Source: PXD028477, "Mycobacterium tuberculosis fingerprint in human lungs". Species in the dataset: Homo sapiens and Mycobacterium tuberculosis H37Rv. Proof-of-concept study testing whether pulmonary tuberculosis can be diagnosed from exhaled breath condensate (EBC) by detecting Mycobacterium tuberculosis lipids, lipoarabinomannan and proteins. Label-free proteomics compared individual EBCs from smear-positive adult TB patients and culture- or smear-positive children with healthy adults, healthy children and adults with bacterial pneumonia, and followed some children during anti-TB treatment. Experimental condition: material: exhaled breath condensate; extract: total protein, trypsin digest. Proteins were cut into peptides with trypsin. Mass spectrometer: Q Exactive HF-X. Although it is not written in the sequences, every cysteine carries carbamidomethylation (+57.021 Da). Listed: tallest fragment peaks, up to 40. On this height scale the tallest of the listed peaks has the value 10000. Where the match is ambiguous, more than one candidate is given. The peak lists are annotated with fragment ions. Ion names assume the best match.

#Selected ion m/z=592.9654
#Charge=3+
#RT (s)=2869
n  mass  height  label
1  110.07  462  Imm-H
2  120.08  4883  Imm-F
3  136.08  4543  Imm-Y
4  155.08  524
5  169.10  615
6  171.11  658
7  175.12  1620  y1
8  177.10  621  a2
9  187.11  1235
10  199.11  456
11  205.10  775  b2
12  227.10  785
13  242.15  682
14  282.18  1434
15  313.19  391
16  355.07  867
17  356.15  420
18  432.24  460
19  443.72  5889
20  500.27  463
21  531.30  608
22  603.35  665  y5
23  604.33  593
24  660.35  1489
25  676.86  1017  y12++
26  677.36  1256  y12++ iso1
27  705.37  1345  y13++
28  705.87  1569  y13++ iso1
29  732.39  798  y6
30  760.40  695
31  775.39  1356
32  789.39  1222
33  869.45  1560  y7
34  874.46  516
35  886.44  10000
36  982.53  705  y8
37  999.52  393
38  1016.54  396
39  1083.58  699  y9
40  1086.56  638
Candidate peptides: {"FGYGPATTLHELTVDR": "probable"}
Chemical formula: C80H121N21O25
Mass error: -5.6 ppm
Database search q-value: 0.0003
Protein: N-acetyltransferase Eis (eis, P9WFK7)
Taxon: Mycobacterium tuberculosis
Order taken from the database: F1-G2, P5-T7, L12-D15
Probable second peptide in the scan: VSIPEEVAWR [z=2] - b2 187.11, y3 432.24, y4 531.30, y5 660.35, y6 789.39, y7 886.44, y8 999.52, y9 1086.56